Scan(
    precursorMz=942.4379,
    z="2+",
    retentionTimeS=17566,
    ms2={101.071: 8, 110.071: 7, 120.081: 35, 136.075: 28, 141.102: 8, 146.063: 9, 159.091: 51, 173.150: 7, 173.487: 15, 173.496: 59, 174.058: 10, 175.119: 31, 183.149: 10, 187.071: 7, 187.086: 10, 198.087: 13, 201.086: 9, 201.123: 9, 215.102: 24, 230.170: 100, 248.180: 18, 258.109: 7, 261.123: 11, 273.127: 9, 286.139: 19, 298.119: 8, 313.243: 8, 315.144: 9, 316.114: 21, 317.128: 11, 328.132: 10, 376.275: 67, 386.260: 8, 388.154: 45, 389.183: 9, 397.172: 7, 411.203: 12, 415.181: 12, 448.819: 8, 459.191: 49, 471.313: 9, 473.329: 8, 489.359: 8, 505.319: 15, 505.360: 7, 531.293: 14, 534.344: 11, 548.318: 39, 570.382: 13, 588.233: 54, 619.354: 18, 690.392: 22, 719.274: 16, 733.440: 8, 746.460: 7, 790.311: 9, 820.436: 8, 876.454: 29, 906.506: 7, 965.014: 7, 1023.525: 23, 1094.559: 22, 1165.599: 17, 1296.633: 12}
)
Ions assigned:
mz,ion
175.119,y1+
548.318,y4+
619.354,y5+
690.392,y6+
876.454,y8+
1023.525,y9+
1094.559,y10+
1165.599,y11+
1296.633,y12+
174.058,b1+
273.127,b2+
388.154,b3+
459.191,b4+
588.233,b5+
719.274,b6+
790.311,b7+
531.293,y4-NH3+
146.063,a1+
187.071,DA internal
201.086,AE internal
215.102,VD internal
258.109,GEA internal
261.123,PY internal
286.139,VDA internal
316.114,DAE internal
415.181,VDAE internal
120.081,immonium F
136.075,immonium Y
Proposed peptides:
#1 [+42.0106]-MVDAEMAAFGEAAPYLR 0.99
Elemental formula: C83H126N20O26S2; Error: +1.0 ppm; Intensity explained: 51%; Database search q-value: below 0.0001; Measured neutral mass: 1882.861 Da; Residues the ladder does not order: G10-E11, P14-L16

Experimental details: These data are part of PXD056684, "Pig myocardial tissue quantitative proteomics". The sample was obtained from Sus scrofa domesticus. Conditions of this sample: strain: Large White; material: myocardial tissue. The digest was prepared with trypsin. Instrument = Orbitrap Fusion; fragmentation = HCD.